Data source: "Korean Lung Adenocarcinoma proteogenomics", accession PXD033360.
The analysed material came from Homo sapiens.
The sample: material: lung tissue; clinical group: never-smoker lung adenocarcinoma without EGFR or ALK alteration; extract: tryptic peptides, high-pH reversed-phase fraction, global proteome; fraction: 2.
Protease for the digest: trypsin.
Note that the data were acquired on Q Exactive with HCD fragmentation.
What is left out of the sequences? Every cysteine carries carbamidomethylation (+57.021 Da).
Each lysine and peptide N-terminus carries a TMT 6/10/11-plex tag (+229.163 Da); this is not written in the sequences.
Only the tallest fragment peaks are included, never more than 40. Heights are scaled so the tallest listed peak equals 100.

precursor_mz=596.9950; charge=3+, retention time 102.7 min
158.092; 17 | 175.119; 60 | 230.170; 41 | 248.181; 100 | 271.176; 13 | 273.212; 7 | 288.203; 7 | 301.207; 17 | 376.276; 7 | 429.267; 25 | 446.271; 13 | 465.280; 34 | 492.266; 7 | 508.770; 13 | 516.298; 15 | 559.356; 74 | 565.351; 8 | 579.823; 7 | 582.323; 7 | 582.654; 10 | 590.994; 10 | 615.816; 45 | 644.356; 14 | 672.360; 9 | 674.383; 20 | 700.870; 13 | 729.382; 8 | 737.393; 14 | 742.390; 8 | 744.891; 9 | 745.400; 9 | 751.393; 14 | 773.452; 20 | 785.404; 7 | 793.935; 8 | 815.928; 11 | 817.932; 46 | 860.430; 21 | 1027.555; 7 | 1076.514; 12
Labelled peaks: 175.12 [y1]; 288.20 [y2]; 446.27 [y4]; 559.36 [y5]; 674.38 [y6]; 773.45 [y7]; 465.28 [y8++]; 744.89 [y13++]; 301.21 [b1]; 429.27 [b2]; 516.30 [b3]; 644.36 [b4]; 745.40 [b5]; 860.43 [b6]; 508.77 [b7++]; 615.82 [b9++]; 672.36 [b10++]; 700.87 [b11++]; 751.39 [b12++]; 158.09 [y1-NH3]; 271.18 [y2-NH3]; 1027.56 [y9-NH3]; 742.39 [b12-H2O++]; 273.21 [a1]; 590.99 [p-H2O+++]; 230.17 [whole tag]
Proposed peptide: AQSQTDRVDLGTLR
Confidence: firm, 99%
Next best: -
Calculated mass: 1787.9693 Da
Explained intensity: 68%
Bond coverage: 13 of 13
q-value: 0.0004
Protein match: HLA class I histocompatibility antigen, A alpha chain (HLA-A, P04439)
Residues: 93-106
Taxon: Homo sapiens
Precursor neutral mass: 1787.963 Da
Stretches of unproven order: none